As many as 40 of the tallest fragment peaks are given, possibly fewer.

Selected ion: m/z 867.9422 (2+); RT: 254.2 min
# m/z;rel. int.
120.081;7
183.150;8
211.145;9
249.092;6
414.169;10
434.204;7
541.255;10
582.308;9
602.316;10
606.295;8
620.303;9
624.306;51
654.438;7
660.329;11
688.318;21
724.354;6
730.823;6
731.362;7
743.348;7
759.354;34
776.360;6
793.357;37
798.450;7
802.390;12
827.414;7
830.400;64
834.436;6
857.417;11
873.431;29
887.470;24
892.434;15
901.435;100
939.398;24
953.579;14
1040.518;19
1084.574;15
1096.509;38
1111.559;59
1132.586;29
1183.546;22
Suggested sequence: AHFQGFAAAPLPLTM(+15.99)F (probable)
Monoisotopic mass: 1733.8599 Da
Precursor error: +5.7 ppm
Matched intensity: 59%
From protein: Outer membrane, OMP85 family protein (BN1205_043700, B6KIE3)
Protein's organism: Toxoplasma gondii
Neutral mass: 1733.870 Da
Specificity: one end was not made by the enzyme
Fragment ions: imm F 120.081, int. PL-CO 183.150, int. PL 211.145, int. TM(+15.99) 249.092, y3 414.169, b5 541.255, y5-H2O 606.295, y5 624.306, a6 660.329, b6 688.318, a7 731.362, b7 759.354, b8 830.400, y7 834.436, a9 873.431, y8-H2O 887.470, b9 901.435, b11 1111.559

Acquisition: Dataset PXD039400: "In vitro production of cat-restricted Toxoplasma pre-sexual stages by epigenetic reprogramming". Organisms in this study: Homo sapiens and Toxoplasma gondii RH. Conditions of this sample: strain: RH AP2XII-1 mAID / AP2XI-2 mAID; material: infected human foreskin fibroblast cells; genotype: AP2XII-1 and AP2XI-2 conditional double knockdown (auxin-inducible degron); treatment: indole-3-acetic acid (AP2 depletion); time: 48 h; medium: DMEM with 10% fetal bovine serum. Enzyme used for proteolysis: trypsin. MS instrument: Q Exactive HF.